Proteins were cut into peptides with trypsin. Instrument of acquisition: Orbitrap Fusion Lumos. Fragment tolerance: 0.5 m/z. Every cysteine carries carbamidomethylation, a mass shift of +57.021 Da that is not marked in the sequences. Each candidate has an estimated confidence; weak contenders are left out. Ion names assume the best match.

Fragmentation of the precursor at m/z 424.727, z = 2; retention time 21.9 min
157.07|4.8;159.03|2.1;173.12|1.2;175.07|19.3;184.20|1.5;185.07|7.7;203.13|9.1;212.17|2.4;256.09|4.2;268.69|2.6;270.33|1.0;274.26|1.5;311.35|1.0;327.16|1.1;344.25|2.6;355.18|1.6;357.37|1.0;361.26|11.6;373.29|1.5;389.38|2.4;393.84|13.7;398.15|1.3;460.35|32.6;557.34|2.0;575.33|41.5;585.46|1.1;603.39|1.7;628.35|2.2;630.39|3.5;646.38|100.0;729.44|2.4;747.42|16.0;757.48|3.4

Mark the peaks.
646.38 [y6], 575.33 [y5], 460.35 [y4], 175.07 [y1 or a2], 747.42 [y7], 361.26 [y3], 203.13 [b2], 185.07 [b2-H2O], 157.07 [y1-H2O], 256.09 [b3-H2O], 344.25 [y3-NH3], 729.44 [y7-H2O], 389.38 [b4], 628.35 [y6-H2O]

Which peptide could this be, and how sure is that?
* TTADVSVR (confident)

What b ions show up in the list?
b2 and b4.